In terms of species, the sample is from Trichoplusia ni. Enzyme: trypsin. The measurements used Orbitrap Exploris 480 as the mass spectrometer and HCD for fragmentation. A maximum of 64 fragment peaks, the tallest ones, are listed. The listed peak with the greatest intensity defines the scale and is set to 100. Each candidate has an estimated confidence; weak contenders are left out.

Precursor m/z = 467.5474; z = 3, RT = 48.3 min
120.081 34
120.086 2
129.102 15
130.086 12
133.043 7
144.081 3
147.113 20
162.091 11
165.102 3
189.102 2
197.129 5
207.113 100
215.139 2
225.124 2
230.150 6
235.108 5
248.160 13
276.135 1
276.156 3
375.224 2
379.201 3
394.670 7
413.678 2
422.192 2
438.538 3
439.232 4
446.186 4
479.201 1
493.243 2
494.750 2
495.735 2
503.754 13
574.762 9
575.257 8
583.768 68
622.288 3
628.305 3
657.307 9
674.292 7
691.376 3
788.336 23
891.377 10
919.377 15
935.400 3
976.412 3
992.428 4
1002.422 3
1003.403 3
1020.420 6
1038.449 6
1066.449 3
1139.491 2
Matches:
- SFC[+57.0215]ERVENMTK 0.99
Molecular formula: C57H93N17O20S2; Theoretical neutral mass: 1399.6224 Da; Mass error: -1.5 ppm; Explained intensity: 70%; Bonds covered: 9 of 10; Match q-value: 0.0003; Neutral mass: 1399.620 Da; Residues whose order the peaks leave open: R5-V6
Peak identities: imm(F) = 120.081, y1-H2O = 129.102, y1-NH3 = 130.086, imm(C(cam)) = 133.043, y1 = 147.113, a2 = 207.113, y2-H2O = 230.150, b2 = 235.108, y2 = 248.160, y3 = 379.201, y10³⁺ = 438.538, y7²⁺ = 439.232, b7-NH3²⁺ = 446.186, y4 = 493.243, y8-H2O²⁺ = 494.750, y8²⁺ = 503.754, y9-H2O²⁺ = 574.762, y9-NH3²⁺ = 575.257, y9²⁺ = 583.768, y5 = 622.288, y10²⁺ = 657.307